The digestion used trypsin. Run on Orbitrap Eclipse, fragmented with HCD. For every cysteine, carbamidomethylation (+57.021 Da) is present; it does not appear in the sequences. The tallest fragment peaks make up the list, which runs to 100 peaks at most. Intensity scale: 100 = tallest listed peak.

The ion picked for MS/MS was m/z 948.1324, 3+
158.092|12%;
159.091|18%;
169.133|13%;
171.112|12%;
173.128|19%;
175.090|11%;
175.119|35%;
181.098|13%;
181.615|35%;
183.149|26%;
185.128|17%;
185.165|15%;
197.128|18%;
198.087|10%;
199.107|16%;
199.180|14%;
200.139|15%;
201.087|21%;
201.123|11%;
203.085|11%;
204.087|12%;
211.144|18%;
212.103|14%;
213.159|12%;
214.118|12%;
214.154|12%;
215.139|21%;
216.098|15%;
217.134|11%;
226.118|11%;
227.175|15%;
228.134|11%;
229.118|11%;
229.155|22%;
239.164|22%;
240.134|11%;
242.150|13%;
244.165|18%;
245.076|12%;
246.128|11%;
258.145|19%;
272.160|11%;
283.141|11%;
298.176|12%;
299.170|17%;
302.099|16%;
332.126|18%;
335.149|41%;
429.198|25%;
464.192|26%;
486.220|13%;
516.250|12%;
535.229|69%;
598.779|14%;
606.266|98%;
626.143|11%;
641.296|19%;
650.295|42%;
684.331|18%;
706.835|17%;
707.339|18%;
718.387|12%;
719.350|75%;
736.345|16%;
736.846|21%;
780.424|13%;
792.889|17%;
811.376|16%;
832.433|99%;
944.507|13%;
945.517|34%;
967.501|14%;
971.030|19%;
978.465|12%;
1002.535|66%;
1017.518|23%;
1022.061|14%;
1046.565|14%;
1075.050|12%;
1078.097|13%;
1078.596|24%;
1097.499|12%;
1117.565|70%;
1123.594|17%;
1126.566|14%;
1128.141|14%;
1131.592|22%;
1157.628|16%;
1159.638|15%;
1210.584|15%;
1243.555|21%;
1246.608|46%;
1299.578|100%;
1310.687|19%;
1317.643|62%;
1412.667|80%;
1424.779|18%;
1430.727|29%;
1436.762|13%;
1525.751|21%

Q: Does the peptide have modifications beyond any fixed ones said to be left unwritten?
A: None.

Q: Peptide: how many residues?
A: 27 residues long.

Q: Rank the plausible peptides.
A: AMEAISHAGTCLGILAEDGILLAAECR [0.99]

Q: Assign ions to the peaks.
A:
  158.092 y1-NH3
  171.112 internal LG
  173.128 internal IS-CO
  175.090 a2
  175.119 y1
  185.128 internal AI
  199.180 internal IL-CO
  201.087 internal EA
  201.123 internal IS
  203.085 b2
  227.175 internal IL
  245.076 internal ED
  272.160 internal AIS
  302.099 internal EDG
  332.126 b3
  335.149 y2
  429.198 internal LAED
  464.192 y3
  516.250 b5
  535.229 y4
  606.266 y5
  650.295 b13++
  706.835 b14++
  707.339 b14++ iso1
  719.350 y6
  811.376 b8
  832.433 y7
  945.517 y8
  1002.535 y9
  1117.565 y10
  1246.608 y11
  1299.578 b13
  1317.643 y12
  1412.667 b14
  1430.727 y13
  1525.751 b15

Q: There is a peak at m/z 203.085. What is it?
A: That's b2 at m/z 203.085, in other words the first 2 residues (AM), charge 1+.